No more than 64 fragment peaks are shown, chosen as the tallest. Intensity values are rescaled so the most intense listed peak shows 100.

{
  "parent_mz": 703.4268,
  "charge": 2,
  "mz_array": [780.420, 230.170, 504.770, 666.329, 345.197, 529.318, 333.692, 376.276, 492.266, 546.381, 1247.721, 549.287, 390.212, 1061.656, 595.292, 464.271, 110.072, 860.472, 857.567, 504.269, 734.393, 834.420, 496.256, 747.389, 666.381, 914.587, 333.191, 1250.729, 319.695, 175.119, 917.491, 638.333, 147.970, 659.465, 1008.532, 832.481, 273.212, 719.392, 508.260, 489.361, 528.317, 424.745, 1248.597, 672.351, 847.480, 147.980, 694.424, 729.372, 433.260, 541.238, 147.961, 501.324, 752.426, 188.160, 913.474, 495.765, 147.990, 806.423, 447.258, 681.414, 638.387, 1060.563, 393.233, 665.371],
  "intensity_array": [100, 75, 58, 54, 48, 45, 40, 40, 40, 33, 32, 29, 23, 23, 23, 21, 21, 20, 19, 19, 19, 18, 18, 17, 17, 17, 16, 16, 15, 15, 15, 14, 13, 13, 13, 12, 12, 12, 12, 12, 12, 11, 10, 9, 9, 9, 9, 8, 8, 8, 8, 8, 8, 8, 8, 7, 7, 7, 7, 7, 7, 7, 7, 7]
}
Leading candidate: [TMT6plex]-DFGPTLGLK[TMT6plex] (0.99)
Mass error: +0.6 ppm
Intensity explained: 37%
Assigned peaks:
230.170  whole tag
345.197  b1
376.276  y1
492.266  b2
546.381  y3
549.287  b3
1061.656  y8
464.271  a2
860.472  b6
857.567  y6
747.389  b5
914.587  y7
917.491  b7
659.465  y4
832.481  a6
719.392  a5
489.361  y2
694.424  p-H2O^2
729.372  b5-H2O

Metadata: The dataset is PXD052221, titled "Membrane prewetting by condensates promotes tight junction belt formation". The sample was obtained from Canis lupus familiaris. Sample conditions: strain: MDCK-II. Enzyme: trypsin. Mass spectrometer: Orbitrap Fusion Lumos.